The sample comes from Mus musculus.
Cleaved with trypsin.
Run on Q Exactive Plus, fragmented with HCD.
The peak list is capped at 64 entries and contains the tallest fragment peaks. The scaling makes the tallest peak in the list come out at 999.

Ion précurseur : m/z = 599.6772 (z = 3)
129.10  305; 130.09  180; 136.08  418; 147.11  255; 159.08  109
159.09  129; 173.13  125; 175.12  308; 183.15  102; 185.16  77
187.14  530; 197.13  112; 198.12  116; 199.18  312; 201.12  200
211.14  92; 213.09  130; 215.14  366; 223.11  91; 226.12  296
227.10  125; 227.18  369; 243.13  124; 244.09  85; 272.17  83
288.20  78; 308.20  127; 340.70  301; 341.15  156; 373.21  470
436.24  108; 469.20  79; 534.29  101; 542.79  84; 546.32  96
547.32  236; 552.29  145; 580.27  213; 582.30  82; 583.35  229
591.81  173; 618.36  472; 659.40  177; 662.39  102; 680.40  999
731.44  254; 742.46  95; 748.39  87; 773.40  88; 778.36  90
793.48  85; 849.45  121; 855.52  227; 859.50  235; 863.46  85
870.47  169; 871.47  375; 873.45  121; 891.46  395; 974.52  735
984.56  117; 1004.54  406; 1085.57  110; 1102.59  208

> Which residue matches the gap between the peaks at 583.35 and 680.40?
Spacing 97.05 -> proline (P), residue mass 97.05.

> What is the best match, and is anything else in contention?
{"LEEAHPTLIIPPLPEK": "99%"}

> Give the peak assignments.
147.11,y1
373.21,y3
583.35,y5
680.40,y6
340.70,y6^2+
793.48,y7
243.13,b2
580.27,b5
891.46,b8
1004.54,b9
129.10,y1-H2O
130.09,y1-NH3
662.39,y6-H2O
873.45,b8-H2O
215.14,a2
863.46,a8
308.20,internal IPP
534.29,internal PPLPE

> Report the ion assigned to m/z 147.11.
m/z 147.11 represents y1, namely the last residue (K), charge 1+.